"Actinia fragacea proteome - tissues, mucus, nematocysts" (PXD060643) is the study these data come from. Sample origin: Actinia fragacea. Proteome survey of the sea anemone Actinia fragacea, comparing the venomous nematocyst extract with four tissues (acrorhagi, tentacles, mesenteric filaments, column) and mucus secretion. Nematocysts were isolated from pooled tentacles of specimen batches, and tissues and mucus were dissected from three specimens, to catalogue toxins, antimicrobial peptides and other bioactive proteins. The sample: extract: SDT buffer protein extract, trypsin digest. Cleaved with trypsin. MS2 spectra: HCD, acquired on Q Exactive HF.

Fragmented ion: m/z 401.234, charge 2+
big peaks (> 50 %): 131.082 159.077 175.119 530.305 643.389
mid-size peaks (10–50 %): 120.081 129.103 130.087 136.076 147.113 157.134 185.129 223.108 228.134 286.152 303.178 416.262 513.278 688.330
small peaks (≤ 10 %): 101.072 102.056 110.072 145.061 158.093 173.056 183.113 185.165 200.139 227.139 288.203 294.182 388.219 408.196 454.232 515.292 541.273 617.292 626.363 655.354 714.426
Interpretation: SALNIQR (almost certain, 99%)
Elemental formula: C33H60N12O11 | Explained intensity: 70% | Bond coverage: 6 of 6 | Source protein: Glutathione S-transferase DHAR1, mitochondrial-like (LOC116304405, A0A6P8IUZ5) | Protein positions: 105-111
Annotated peaks:
m/z 101.072: imm(Q)
m/z 131.082: a2
m/z 157.134: internal AL-CO
m/z 158.093: y1-NH3
m/z 159.077: b2
m/z 175.119: y1
m/z 185.129: internal AL
m/z 200.139: internal LN-CO
m/z 228.134: internal LN
m/z 286.152: y2-NH3
m/z 303.178: y2
m/z 416.262: y3
m/z 513.278: y4-NH3
m/z 530.305: y4
m/z 626.363: y5-NH3
m/z 643.389: y5
m/z 714.426: y6